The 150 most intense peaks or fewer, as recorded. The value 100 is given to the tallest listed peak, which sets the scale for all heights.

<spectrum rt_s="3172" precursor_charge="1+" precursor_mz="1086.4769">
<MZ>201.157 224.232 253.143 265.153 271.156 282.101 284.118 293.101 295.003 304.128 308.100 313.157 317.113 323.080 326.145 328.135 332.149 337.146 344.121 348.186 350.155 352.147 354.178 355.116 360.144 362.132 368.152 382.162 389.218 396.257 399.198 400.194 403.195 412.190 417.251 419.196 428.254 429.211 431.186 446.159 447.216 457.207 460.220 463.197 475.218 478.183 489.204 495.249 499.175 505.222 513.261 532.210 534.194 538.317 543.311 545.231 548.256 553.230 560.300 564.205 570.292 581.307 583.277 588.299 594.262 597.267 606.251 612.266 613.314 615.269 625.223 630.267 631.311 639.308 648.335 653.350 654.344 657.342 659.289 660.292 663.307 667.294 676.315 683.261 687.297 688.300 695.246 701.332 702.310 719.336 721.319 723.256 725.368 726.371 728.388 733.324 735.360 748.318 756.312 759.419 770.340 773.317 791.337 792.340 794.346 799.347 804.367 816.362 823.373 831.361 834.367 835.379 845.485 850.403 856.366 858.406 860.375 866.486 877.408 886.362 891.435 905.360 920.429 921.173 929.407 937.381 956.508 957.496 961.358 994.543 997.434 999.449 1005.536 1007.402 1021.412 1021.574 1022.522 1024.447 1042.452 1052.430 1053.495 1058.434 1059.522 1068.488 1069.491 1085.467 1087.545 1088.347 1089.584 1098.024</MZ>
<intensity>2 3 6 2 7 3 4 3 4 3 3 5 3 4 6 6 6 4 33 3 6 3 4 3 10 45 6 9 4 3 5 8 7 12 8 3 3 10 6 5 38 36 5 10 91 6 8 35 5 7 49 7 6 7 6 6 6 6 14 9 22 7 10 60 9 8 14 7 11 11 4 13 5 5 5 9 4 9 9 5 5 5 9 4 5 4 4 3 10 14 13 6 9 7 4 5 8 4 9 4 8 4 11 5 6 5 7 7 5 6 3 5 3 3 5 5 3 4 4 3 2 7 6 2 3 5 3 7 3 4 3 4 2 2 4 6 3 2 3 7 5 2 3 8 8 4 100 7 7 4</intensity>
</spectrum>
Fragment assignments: 368.152: y3, 499.175: y4, 612.266: y5, 725.368: y6, 856.366: y7, 362.132: b3, 475.218: b4, 588.299: b5, 719.336: b6, 834.367: b7, 594.262: y5-H2O, 457.207: b4-H2O, 570.292: b5-H2O, 701.332: b6-H2O, 816.362: b7-H2O, 447.216: a4, 560.300: a5, 1068.488: p-H2O, 726.371: y6 iso1, 1069.491: p-H2O iso1
Top hit: ETMIIMDSF
Estimated confidence: very strong, 99%
Mods: none
Formula: C47H75N9O16S2
Mass error: -7.1 ppm
Explained intensity: 30%
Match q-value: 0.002
Organism: Homo sapiens

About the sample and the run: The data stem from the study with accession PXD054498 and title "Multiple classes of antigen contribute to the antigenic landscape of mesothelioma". The sample was obtained from Homo sapiens. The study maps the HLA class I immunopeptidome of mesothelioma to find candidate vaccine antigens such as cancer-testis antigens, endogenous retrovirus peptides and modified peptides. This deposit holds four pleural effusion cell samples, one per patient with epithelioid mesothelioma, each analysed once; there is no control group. Sample conditions: material: pleural effusion cells; clinical group: epithelioid malignant pleural mesothelioma; extract: HLA class I peptides (W6/32 immunoprecipitation). Measurement was carried out with no protease digestion. Instrument of acquisition: Bruker Daltonics timsTOF series.